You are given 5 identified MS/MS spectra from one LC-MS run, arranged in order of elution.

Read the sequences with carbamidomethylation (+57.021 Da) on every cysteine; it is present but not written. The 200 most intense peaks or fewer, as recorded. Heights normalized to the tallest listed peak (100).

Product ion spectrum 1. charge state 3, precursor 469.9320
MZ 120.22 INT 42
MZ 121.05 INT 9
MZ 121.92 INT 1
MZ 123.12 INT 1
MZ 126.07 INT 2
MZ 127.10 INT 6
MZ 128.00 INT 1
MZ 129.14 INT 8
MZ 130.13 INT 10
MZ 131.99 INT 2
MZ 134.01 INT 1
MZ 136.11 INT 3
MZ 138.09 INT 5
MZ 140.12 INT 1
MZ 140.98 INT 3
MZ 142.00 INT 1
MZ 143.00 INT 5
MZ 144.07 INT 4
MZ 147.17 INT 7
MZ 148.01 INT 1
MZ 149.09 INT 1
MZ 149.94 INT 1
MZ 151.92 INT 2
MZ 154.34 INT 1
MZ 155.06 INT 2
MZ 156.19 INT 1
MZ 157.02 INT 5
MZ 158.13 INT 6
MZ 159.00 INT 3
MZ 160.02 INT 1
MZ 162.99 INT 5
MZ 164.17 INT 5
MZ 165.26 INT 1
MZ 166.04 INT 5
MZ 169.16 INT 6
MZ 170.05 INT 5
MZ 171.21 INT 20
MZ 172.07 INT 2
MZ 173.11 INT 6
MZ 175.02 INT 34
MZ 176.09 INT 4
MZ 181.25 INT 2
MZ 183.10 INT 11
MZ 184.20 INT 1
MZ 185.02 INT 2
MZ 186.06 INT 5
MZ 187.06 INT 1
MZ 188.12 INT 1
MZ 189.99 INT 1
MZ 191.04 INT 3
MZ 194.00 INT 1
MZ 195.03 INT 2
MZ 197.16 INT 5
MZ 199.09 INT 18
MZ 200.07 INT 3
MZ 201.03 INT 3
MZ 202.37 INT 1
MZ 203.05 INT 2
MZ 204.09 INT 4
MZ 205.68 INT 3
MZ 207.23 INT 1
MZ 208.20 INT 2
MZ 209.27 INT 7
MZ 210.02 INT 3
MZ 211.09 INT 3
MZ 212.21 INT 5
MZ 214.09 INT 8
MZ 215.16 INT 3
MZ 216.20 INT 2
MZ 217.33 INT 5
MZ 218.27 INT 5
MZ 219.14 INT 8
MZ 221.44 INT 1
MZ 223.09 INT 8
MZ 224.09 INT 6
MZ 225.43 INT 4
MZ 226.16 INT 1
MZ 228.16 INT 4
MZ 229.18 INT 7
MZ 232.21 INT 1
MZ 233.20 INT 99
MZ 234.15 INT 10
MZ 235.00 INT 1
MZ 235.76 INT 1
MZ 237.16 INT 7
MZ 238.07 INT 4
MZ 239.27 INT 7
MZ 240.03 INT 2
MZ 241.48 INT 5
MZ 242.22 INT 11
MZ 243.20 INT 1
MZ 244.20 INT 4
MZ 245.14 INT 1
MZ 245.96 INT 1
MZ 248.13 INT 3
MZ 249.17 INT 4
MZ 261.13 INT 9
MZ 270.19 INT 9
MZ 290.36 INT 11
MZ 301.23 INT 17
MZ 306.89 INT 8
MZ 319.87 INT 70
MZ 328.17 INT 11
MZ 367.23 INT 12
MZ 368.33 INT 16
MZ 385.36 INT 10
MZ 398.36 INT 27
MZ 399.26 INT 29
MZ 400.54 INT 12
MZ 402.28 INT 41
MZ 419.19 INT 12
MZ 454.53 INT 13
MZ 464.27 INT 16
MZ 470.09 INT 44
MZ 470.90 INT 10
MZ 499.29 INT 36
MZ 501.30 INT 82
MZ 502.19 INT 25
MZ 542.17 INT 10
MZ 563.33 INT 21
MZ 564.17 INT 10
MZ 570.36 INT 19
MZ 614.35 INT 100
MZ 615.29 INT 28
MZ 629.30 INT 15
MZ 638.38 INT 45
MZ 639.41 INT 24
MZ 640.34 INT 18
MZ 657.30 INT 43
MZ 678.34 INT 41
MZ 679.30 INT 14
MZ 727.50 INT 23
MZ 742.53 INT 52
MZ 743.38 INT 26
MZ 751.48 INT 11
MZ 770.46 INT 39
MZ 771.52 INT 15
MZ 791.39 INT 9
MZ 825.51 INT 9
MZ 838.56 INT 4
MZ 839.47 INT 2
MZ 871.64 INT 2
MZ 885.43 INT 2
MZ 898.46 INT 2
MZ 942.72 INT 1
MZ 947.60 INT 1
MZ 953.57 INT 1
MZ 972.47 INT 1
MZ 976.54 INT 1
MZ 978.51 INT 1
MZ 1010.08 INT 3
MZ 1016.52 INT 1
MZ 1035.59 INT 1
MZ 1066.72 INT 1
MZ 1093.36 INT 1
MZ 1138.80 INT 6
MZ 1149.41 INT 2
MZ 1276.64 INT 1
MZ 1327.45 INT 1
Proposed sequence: RIENGSLHVNLR
Est. probability: 99%
Mods: none | Molecular formula: C59H102N22O18 | Precursor error: -0.1 ppm
Labelled peaks: 175.02 y1, 402.28 y3, 501.30 y4, 638.38 y5, 319.87 y5++, 751.48 y6, 838.56 y7, 270.19 b2, 399.26 b3, 570.36 b5, 657.30 b6, 770.46 b7, 454.53 b8++, 158.13 y1-NH3, 129.14 a1, 242.22 a2, 464.27 parent-H2O+++, 502.19 y4 isotope, 639.41 y5 isotope, 771.52 b7 isotope, 839.47 y7 isotope

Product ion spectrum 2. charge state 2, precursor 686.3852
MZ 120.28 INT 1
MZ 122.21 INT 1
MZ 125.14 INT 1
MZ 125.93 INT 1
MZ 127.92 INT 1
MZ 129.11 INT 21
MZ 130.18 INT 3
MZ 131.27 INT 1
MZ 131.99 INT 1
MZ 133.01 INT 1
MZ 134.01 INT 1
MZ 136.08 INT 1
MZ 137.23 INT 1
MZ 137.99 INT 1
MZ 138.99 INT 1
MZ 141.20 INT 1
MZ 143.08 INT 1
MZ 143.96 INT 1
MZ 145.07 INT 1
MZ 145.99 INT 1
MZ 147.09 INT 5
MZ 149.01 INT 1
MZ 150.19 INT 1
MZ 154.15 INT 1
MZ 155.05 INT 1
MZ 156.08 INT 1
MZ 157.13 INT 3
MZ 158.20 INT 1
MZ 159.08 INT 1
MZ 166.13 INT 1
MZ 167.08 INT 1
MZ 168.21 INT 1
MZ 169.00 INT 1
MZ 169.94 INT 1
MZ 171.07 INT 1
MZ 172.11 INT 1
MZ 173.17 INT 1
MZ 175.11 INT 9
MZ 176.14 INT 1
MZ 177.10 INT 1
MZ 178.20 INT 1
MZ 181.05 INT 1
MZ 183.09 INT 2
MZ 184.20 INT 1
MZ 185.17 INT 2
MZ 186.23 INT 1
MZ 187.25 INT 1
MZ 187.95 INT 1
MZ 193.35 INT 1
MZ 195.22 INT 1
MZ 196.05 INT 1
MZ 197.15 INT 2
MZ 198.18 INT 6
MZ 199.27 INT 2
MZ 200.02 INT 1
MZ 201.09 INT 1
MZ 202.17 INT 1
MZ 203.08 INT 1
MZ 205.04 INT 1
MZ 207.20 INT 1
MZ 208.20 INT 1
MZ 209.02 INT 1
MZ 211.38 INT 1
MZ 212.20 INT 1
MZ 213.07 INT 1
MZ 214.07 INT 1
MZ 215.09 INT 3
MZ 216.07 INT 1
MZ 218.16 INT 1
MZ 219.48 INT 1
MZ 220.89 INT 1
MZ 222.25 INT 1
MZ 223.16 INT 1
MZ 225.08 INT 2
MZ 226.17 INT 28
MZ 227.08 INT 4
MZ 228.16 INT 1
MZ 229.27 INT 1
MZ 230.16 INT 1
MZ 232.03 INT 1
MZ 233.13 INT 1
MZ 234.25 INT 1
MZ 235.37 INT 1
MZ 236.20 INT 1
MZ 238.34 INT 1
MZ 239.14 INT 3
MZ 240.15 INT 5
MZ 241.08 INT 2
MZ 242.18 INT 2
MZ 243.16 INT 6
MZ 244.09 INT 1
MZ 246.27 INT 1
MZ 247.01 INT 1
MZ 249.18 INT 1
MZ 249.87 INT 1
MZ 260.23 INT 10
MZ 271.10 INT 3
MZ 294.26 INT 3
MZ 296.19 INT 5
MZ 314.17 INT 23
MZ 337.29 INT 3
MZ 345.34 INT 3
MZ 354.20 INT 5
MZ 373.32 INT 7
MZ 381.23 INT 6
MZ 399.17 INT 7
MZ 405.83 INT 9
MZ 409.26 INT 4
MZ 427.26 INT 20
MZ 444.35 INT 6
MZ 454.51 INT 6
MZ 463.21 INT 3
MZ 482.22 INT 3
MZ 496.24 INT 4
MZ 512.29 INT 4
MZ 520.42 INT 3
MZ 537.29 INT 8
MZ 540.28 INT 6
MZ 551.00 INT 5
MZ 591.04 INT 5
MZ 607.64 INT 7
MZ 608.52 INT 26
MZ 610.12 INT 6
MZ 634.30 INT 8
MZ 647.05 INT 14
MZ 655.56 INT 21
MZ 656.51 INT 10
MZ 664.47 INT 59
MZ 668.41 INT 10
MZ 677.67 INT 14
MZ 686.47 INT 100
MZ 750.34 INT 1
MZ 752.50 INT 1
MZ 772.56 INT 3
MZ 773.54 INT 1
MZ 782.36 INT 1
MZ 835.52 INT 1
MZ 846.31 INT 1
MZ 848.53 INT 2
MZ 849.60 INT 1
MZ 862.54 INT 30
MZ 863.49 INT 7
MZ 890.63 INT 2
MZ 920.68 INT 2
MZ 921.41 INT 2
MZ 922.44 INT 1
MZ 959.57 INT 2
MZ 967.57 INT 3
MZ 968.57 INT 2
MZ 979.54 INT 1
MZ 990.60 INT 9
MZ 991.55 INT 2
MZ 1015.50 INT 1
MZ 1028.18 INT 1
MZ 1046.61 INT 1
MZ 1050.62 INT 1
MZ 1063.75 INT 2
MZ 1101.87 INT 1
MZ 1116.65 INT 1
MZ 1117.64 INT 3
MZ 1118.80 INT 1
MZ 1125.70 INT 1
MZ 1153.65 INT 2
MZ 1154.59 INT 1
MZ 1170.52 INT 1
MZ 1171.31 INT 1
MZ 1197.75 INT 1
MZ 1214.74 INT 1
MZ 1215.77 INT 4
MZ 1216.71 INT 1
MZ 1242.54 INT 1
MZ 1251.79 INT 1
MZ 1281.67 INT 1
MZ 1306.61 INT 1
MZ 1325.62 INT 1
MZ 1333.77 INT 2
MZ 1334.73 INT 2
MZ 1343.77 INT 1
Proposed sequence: GVPQKPLDGVSFK
Est. probability: 99%
Mods: none | Molecular formula: C63H102N16O18 | Precursor error: +0.0 ppm
Labelled peaks: 147.09 y1, 294.26 y2, 381.23 y3, 537.29 y5, 862.54 y8, 990.60 y9, 1215.77 y11, 608.52 y11++, 157.13 b2, 835.52 b8, 991.55 b10, 463.21 y4-NH3, 634.30 y6-H2O, 551.00 y10-H2O++, 129.11 a2, 226.17 a3, 354.20 a4, 1050.62 a11, 677.67 parent-H2O++, 863.49 y8 isotope, 1216.71 y11 isotope

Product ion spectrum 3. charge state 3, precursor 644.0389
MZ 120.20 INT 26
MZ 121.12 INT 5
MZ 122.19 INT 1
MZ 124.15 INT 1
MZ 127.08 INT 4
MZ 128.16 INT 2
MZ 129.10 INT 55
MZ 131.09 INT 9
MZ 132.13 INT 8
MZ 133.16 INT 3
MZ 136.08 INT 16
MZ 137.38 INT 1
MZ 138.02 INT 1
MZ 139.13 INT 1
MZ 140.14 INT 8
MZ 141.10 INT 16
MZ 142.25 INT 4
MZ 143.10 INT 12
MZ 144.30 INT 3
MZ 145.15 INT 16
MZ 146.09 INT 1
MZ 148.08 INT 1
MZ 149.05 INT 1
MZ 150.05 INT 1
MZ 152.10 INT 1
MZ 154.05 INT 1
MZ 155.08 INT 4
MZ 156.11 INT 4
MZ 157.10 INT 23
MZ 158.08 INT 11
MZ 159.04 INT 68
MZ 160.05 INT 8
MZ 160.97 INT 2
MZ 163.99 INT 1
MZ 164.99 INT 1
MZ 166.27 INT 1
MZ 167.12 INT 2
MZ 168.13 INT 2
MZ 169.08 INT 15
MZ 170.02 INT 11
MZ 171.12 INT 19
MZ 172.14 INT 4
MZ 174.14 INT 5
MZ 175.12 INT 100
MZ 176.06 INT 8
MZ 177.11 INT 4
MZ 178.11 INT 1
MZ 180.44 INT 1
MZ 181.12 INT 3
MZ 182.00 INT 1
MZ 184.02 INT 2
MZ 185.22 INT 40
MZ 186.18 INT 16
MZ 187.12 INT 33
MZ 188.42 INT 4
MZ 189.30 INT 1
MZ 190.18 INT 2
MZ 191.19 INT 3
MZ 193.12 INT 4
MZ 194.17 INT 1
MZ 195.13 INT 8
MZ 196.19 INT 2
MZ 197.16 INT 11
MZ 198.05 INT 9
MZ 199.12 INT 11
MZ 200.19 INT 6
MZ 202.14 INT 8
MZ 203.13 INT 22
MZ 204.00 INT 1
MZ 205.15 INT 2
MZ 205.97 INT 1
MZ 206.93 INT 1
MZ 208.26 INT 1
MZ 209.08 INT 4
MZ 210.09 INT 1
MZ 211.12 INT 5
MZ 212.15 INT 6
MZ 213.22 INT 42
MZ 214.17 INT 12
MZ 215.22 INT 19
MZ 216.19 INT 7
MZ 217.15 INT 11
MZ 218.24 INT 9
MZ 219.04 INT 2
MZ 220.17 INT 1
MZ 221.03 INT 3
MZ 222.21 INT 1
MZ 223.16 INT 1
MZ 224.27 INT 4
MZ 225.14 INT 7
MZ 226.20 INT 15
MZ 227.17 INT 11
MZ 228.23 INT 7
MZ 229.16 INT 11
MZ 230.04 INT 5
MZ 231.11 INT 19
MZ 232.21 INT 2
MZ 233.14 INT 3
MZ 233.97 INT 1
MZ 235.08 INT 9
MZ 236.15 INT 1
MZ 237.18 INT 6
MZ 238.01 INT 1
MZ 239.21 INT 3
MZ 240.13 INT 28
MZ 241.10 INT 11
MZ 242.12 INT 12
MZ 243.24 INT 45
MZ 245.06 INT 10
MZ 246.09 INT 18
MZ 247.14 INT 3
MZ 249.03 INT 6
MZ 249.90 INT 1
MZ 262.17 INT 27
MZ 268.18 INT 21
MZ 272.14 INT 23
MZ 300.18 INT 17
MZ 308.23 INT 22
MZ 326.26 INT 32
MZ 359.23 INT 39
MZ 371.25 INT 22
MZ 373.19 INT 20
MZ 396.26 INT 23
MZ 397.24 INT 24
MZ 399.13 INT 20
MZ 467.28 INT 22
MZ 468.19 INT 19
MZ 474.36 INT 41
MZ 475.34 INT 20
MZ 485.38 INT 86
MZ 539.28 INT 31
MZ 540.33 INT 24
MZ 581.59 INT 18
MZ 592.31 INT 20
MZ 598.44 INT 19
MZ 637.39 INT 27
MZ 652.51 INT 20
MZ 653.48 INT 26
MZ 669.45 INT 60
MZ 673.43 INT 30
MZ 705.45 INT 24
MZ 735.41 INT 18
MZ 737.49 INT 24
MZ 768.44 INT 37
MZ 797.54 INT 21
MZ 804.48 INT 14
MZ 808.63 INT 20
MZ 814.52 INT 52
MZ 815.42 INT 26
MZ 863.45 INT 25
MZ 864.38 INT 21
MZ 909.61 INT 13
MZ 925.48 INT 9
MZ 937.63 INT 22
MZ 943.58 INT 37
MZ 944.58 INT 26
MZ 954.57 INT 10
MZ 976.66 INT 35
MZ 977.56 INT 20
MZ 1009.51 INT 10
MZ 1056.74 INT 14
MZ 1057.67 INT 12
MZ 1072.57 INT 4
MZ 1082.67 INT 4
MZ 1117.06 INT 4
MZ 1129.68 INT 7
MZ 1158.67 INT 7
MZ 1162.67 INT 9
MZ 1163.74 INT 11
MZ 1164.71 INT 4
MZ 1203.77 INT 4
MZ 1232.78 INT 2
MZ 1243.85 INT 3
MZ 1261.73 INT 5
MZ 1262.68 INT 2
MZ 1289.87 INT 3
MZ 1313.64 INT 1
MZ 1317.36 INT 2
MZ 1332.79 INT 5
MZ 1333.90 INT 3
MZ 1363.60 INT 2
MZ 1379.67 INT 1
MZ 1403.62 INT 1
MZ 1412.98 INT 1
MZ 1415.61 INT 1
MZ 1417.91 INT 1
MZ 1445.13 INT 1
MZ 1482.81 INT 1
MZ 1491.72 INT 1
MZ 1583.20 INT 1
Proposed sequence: AASVLHGVQLWVALPAAAR
Est. probability: 98%
Mods: none | Molecular formula: C89H144N26O22 | Precursor error: +0.0 ppm
Labelled peaks: 175.12 y1, 246.09 y2, 485.38 y5, 243.24 y5++, 669.45 y7, 768.44 y8, 954.57 y9, 143.10 b2, 735.41 b8, 863.45 b9, 976.66 b10, 1162.67 b11, 1261.73 b12, 1332.79 b13, 157.10 y1-H2O, 229.16 y2-NH3, 371.25 y4-NH3, 467.28 y5-H2O, 652.51 y7-NH3, 212.15 b3-H2O, 202.14 a3, 300.18 y3-NH3 or y6++, 598.44 y6 or y11++, 159.04 imm(W), 977.56 b10 isotope, 1262.68 b12 isotope, 1333.90 b13 isotope

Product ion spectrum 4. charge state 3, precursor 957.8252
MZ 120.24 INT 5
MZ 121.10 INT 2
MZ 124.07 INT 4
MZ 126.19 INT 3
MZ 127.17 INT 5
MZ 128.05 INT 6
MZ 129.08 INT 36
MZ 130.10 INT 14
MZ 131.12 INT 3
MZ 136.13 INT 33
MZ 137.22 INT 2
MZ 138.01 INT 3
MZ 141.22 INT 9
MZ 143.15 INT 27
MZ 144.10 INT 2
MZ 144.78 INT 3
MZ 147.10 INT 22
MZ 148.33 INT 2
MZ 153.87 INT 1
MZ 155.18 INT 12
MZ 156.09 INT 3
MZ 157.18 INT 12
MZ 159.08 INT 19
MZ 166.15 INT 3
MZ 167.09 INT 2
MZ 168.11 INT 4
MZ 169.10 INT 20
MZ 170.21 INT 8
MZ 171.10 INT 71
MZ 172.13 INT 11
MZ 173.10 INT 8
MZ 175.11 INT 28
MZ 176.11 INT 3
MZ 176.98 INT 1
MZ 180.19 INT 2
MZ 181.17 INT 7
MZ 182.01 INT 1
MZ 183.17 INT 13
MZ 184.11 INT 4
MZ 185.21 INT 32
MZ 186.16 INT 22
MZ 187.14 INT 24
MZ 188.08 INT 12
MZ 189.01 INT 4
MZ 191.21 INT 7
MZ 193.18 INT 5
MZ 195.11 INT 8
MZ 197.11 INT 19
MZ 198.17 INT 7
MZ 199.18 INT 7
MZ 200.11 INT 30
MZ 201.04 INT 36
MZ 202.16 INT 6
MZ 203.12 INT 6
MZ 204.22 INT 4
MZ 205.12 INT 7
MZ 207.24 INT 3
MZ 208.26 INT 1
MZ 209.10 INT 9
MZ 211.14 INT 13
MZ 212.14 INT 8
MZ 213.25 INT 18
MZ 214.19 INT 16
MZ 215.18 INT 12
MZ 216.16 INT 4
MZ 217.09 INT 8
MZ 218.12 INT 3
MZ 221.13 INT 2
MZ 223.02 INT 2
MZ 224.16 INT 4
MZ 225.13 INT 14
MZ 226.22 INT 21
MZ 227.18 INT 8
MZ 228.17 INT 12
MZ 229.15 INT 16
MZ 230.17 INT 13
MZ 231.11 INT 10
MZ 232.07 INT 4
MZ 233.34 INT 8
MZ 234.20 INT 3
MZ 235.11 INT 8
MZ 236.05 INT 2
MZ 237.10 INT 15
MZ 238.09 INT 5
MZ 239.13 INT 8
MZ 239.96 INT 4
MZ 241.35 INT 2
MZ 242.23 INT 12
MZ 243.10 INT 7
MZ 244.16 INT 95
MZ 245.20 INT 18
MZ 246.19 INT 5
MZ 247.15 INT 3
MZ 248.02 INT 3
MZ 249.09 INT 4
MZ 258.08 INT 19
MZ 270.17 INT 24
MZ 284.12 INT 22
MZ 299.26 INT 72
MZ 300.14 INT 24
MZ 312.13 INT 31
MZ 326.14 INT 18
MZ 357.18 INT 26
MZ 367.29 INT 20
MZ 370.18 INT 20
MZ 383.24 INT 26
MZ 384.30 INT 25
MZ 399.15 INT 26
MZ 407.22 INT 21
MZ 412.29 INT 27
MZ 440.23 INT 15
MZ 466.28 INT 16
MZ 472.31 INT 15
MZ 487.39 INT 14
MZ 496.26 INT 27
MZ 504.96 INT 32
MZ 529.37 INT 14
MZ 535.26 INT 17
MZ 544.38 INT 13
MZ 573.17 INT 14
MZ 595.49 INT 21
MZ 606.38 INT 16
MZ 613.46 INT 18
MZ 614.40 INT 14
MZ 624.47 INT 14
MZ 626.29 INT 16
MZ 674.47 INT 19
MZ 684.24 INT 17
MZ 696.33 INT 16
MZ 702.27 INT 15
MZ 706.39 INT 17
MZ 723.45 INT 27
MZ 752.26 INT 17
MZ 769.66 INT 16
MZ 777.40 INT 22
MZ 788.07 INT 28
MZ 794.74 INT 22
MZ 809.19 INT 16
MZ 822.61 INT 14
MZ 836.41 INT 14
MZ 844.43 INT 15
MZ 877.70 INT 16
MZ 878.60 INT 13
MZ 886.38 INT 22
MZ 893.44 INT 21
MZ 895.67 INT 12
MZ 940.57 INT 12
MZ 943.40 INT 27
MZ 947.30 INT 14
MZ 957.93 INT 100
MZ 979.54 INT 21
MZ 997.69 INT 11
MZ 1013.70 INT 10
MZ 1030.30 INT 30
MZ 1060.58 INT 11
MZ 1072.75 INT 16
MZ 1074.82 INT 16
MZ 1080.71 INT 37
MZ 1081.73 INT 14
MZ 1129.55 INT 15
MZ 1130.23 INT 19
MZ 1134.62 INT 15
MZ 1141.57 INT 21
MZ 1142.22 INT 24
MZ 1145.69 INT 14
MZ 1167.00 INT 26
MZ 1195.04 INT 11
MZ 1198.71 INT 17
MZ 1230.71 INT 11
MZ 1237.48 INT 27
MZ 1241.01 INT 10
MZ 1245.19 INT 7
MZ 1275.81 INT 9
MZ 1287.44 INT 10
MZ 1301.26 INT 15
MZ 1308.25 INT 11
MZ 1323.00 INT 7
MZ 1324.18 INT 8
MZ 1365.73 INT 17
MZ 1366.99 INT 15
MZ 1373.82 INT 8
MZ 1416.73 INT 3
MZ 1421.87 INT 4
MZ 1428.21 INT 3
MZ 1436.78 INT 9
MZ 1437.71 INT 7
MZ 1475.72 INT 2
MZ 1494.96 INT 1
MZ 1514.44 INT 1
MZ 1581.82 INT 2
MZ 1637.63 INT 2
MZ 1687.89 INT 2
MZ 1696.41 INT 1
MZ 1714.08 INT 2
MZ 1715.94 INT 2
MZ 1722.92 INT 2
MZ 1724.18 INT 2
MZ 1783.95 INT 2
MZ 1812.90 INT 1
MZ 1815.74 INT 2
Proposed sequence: LGQIAGPDAVYVAGVGQHQM[+15.9949]WAAQFIK
Est. probability: 99%
Mods: oxidation on M20 | Molecular formula: C131H199N35O36S | Precursor error: +0.0 ppm
Labelled peaks: 147.10 y1, 407.22 y3, 535.26 y4, 606.38 y5, 1275.81 y10, 809.19 y14++, 1687.89 y15, 844.43 y15++, 1060.58 y19++, 1167.00 y21++, 1195.04 y22++, 1230.71 y23++, 1287.44 y24++, 171.10 b2, 299.26 b3, 412.29 b4, 706.39 b15++, 129.08 y1-H2O, 466.28 b5-NH3, 143.15 a2, 242.23 y2-H2O or b5++, 120.24 imm(F), 136.13 imm(Y), 159.08 imm(W)

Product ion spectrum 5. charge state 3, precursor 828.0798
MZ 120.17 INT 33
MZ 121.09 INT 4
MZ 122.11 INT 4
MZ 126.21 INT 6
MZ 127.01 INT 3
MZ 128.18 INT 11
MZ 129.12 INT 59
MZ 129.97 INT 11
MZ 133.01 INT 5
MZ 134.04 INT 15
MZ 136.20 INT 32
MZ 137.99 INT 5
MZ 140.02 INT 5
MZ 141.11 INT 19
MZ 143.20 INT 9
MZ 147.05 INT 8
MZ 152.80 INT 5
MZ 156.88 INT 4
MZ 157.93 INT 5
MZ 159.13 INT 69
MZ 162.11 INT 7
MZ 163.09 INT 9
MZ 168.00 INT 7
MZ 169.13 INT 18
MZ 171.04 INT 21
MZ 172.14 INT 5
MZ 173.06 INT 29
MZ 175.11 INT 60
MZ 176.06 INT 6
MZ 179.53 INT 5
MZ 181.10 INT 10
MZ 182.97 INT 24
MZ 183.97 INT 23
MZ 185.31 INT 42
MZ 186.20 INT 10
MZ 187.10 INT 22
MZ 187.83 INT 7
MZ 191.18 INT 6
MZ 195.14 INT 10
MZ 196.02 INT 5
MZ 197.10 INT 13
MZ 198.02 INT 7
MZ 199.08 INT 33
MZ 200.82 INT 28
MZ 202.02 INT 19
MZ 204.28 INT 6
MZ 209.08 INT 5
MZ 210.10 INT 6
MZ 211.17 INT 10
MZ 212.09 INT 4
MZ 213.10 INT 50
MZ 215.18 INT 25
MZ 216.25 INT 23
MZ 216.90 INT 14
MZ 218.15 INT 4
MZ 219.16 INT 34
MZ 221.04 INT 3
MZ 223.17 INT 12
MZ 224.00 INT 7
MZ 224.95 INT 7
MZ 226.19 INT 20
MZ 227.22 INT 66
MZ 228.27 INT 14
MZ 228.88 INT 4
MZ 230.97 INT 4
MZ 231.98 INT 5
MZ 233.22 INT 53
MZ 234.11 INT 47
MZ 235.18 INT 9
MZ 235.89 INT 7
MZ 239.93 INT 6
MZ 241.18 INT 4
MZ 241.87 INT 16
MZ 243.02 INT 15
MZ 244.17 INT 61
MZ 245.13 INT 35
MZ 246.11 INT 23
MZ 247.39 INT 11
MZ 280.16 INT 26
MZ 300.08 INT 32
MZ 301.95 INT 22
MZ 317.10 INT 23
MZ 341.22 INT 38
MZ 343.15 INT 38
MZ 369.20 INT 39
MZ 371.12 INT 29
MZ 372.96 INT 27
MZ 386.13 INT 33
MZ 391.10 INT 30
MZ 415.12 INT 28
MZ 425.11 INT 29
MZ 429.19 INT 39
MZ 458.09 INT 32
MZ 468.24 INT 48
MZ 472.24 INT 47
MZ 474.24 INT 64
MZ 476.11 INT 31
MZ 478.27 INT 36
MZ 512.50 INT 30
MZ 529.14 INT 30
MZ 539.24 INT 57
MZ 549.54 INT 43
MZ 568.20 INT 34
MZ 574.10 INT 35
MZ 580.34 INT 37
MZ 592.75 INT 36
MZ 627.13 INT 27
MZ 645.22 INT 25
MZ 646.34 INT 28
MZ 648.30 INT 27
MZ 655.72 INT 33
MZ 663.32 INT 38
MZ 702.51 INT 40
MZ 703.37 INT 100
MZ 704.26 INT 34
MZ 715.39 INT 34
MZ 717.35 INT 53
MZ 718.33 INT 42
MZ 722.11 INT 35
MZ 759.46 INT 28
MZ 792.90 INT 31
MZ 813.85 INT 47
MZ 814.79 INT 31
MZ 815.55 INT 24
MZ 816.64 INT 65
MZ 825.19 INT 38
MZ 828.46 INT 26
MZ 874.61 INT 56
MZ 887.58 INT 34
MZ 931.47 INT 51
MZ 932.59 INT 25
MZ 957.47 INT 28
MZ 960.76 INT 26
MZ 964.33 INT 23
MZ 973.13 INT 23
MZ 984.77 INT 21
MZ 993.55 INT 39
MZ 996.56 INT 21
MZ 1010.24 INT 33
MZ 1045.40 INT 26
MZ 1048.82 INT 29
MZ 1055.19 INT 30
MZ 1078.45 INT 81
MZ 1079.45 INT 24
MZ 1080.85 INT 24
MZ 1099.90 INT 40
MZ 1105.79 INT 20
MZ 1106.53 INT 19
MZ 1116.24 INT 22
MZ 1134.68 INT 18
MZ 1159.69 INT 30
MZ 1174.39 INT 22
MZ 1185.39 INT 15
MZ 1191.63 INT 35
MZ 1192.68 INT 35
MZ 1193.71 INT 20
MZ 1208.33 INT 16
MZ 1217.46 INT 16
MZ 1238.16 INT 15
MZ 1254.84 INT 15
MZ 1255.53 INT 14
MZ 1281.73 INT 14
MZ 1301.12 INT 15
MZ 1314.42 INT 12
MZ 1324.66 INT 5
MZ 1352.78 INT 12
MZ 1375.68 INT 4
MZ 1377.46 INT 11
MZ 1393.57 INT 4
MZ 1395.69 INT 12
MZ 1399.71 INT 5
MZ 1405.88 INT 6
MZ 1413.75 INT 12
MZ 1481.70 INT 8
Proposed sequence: FGADIAAASWDSVIFDLGGDSLVR
Est. probability: 99%
Mods: none | Molecular formula: C112H168N28O36 | Precursor error: -0.0 ppm
Labelled peaks: 175.11 y1, 474.24 y4, 703.37 y7, 931.47 y9, 1078.45 y10, 1191.63 y11, 391.10 b4, 717.35 b8, 1048.82 b21++, 369.20 y3-H2O, 187.10 b2-H2O, 646.34 y6 or b7, 120.17 imm(F), 159.13 imm(W), 704.26 y7 isotope, 932.59 y9 isotope, 1079.45 y10 isotope

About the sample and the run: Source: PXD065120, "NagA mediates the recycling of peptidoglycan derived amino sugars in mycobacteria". The sample analysed here came from Mycolicibacterium smegmatis. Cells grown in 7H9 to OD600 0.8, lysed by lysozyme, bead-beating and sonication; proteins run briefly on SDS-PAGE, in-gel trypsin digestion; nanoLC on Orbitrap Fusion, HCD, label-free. The sample: material: whole cells; medium: Middlebrook 7H9; time: mid-exponential phase (OD600 0.8); genotype: wild type. Peptides were generated by digestion with trypsin. Instrument: Orbitrap Fusion. Fragment masses are of low resolution, good to about 0.5 m/z.